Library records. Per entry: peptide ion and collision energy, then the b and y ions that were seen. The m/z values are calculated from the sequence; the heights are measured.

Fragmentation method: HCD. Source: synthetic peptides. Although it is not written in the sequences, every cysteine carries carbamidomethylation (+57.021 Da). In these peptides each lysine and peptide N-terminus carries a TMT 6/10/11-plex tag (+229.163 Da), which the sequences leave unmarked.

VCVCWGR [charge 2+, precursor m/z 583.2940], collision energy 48
175.119 63 y1
232.140 15 y2
329.239 53 b1
418.220 14 y3
489.269 100 b2
578.250 9 y4
588.338 30 b3
677.319 8 y5
748.368 15 b4
837.349 12 y6

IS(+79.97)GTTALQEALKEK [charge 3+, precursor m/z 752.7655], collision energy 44
343.254 71 b1
376.276 100 y1
431.792 11 y3++
505.318 50 y2
510.253 4 b2
523.852 29 y5++
588.374 15 y6++
652.403 9 y7++
708.945 5 y8++
744.464 4 y9++
794.987 6 y10++
862.576 23 y3
975.660 15 y4
1046.697 17 y5
1175.740 14 y6
1303.799 10 y7
1416.883 7 y8
1487.920 3 y9

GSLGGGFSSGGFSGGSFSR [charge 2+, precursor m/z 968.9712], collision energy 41
175.119 68 y1
262.151 15 y2
287.192 49 b1
374.224 100 b2
409.219 10 y3
487.308 35 b3
496.251 8 y4
544.329 35 b4
553.273 9 y5
601.351 29 b5
610.294 22 y6
658.372 59 b6
697.326 13 y7
805.441 32 b7
844.395 6 y8
892.473 21 b8
901.416 7 y9
958.438 15 y10
979.505 10 b9
1036.526 11 b10
1045.470 14 y11
1093.548 25 b11
1132.502 13 y12
1240.616 5 b12
1279.570 4 y13
1327.648 2 b13
1336.592 5 y14
1384.669 1 b14
1393.613 6 y15
1441.691 1 b15
1450.635 13 y16
1563.719 4 y17
1650.751 2 y18
1762.823 5 b18

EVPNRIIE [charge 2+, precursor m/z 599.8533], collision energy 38
148.060 6 y1
261.145 17 y2
359.213 53 b1
413.243 83 b5++
458.281 100 b2
469.785 23 b6++
526.327 33 b7++
530.330 6 y4
669.377 9 b4
741.425 43 y6
840.494 29 y7

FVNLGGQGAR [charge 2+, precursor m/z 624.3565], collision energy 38
175.119 77 y1
246.156 6 y2
303.178 12 y3
377.239 100 b1
431.236 3 y4
476.307 42 b2
488.258 8 y5
545.279 34 y6
590.350 75 b3
658.363 25 y7
703.434 34 b4
760.456 29 b5
772.406 49 y8
817.477 26 b6
871.474 60 y9
945.536 15 b7
1002.557 13 b8
1073.594 17 b9